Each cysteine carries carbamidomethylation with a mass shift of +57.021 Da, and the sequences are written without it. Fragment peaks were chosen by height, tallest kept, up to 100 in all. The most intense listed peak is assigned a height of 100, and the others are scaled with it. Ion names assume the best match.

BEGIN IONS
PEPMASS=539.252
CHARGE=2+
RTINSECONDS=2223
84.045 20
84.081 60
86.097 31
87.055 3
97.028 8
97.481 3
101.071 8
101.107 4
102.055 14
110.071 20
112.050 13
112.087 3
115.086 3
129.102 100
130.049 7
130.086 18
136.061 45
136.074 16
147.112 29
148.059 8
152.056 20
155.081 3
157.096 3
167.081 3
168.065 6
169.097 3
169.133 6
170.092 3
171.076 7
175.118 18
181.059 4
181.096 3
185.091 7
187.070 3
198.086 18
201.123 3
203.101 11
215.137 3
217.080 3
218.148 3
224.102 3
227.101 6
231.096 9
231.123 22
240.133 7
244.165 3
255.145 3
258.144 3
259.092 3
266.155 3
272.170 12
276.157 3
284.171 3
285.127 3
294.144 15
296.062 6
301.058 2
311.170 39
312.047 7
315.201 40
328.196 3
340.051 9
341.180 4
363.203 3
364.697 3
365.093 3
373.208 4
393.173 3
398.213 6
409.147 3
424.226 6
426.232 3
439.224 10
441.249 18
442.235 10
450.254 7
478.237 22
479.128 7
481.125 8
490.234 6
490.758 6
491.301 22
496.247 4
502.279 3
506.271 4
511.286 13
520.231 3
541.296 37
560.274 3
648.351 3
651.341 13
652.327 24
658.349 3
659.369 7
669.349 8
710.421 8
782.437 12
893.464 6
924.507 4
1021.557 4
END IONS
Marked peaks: 129.102 [y1-H2O], 84.081 [K-NH3 immonium], 315.201 [y3], 311.170 [b3-H3PO4], 541.296 [y5], 86.097 [L/I immonium], 147.112 [y1], 652.327 [y6-NH3], 84.045 [E-H2O immonium], 198.086 [b2-H3PO4], 130.086 [y1-NH3], 102.055 [E immonium], 651.341 [y6-H2O], 782.437 [y7], 439.224 [b4-H3PO4], 669.349 [y6], 101.071 [Q immonium], 296.062 [b2], 893.464 [y8-NH3], 101.107 [K immonium], 409.147 [b3], 218.148 [y2], 426.232 [y4-H2O], 201.123 [y2-NH3]
Best match: S(+79.97)QLQPEPAK - 0.99
Mods: phosphorylation on S1; Theoretical neutral mass: 1076.4903 Da; Share of listed intensity explained: 48%; Measured neutral mass: 1076.489 Da; Order not fixed by the main ion series: S1-Q2, P5-E6

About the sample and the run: Species listed for the study: Macaca mulatta and Rattus norvegicus. Cleavage enzyme: trypsin. The mass spectrometer used for acquisition was Q Exactive.